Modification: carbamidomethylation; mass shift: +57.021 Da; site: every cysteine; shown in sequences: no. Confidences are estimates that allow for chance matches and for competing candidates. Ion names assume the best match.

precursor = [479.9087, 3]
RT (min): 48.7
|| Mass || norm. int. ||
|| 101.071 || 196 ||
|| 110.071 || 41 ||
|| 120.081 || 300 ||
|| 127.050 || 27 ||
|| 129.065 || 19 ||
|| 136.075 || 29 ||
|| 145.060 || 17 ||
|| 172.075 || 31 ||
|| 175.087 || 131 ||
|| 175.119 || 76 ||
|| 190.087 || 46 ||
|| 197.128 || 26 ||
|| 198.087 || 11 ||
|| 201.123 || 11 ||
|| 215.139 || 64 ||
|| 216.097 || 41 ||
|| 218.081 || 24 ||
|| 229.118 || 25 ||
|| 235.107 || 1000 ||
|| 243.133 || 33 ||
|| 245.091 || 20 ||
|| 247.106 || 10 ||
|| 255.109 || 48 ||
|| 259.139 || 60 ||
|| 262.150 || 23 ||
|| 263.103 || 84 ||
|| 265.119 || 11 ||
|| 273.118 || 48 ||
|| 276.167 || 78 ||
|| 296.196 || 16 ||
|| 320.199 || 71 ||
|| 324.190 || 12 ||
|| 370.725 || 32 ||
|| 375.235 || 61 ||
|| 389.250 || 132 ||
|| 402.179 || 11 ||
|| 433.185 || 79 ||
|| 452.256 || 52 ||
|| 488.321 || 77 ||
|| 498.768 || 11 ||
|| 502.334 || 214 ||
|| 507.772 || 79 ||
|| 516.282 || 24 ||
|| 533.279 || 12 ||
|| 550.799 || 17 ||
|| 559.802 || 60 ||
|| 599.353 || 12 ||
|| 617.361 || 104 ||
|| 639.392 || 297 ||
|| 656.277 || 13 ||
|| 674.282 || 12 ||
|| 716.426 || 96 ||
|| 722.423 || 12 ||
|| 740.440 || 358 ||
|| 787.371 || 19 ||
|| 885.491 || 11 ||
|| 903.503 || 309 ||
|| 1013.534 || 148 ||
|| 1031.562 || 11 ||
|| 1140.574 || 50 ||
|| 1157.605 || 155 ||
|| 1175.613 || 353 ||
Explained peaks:
mz,ion
175.119,y1+ +R
276.167,y2+ +T
389.250,y3+ +I
502.334,y4+ +L
639.392,y5+ +H
320.199,y5++
740.440,y6+ +T
370.725,y6++
903.503,y7+ +Y
452.256,y7++
1031.562,y8+ +Q
516.282,y8++
559.802,y9++ +S
1175.613,y10+ +G
263.103,b2+ +DF
259.139,y2-NH3+
722.423,y6-H2O+
885.491,y7-H2O+
507.772,y8-NH3++
550.799,y9-H2O++
1157.605,y10-H2O+
245.091,b2-H2O+
235.107,a2+
127.050,int. GS-H2O
145.060,int. GS
197.128,int. IT-H2O
198.087,int. SQ-H2O
215.139,int. IT
216.097,int. SQ
247.106,int. YT-H2O
255.109,int. GSQ-H2O
265.119,int. YT
273.118,int. GSQ
402.179,int. YTH
101.071,imm. Q
110.071,imm. H
120.081,imm. F
136.075,imm. Y
Call: DFGSQYTHLITR
Est. probability: 99%
Modified residues: none; Monoisotopic mass: 1436.7048 Da; Mass error: -0.4 ppm; Explained intensity: 80%; Species: Sordaria macrospora; Order not fixed by the main ion series: D1-F2

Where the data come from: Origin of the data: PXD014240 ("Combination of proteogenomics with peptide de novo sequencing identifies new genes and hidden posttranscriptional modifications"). Organism: Sordaria macrospora. Experimental condition: strain: R19027 (wild type); genotype: wild type; genome: PRJNA391581; material: mycelium; time: 7 days; medium: BMM liquid medium; method: trypsin digestion, pH 8. Protease: trypsin.